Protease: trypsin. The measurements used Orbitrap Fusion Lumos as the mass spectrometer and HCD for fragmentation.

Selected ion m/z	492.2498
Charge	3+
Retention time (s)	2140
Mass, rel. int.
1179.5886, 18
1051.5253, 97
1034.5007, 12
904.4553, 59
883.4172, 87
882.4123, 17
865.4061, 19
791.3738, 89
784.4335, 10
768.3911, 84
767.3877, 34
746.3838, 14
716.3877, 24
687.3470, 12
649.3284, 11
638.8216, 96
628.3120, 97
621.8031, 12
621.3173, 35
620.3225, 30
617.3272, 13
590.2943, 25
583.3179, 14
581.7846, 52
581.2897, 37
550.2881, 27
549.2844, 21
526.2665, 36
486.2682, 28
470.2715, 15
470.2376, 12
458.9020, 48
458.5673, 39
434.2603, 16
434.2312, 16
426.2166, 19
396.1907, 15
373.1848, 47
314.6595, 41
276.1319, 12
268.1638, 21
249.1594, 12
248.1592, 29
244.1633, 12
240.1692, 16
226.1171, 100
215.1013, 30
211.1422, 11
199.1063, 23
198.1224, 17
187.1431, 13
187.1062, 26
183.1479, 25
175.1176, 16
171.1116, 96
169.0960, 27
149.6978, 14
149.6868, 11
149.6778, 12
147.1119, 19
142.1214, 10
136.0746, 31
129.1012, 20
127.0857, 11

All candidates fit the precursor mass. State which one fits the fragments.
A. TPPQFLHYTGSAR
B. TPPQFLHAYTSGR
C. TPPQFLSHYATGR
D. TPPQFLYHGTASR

TPPQFLYHGTASR, listed as D. Series b and y, matched ions: 11 for A, 11 for B, 11 for C and 14 for D.

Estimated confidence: 99%
Peaks accounted for: 226.1171 [int(PQ)], 628.3120 [y6], 1051.5253 [y9], 171.1116 [a2], 638.8216 [y11(2+)], 791.3738 [y7], 904.4553 [y8], 581.7846 [y10-NH3(2+)], 458.9020 [y12(3+) iso1], 373.1848 [int(PQF)], 314.6595 [y6(2+)], 458.5673 [y12(3+)], 581.2897 [y10-H2O(2+)], 526.2665 [y9(2+)], 136.0746 [immonium Y], 486.2682 [int(PQFL)], 590.2943 [y10(2+)], 199.1063 [b2], 268.1638 [a3], 426.2166 [y11(3+)], 1179.5886 [y10], 198.1224 [int(PQ-CO)], 434.2312 [y4], 175.1176 [y1], 396.1907 [y7(2+)], 583.3179 [int(PPQFL)], 746.3838 [int(PPQFLY)], 1034.5007 [y9-NH3], 276.1319 [int(QF)], 470.2376 [int(PPQF)], 687.3470 [y12(2+)], 649.3284 [int(PQFLY)]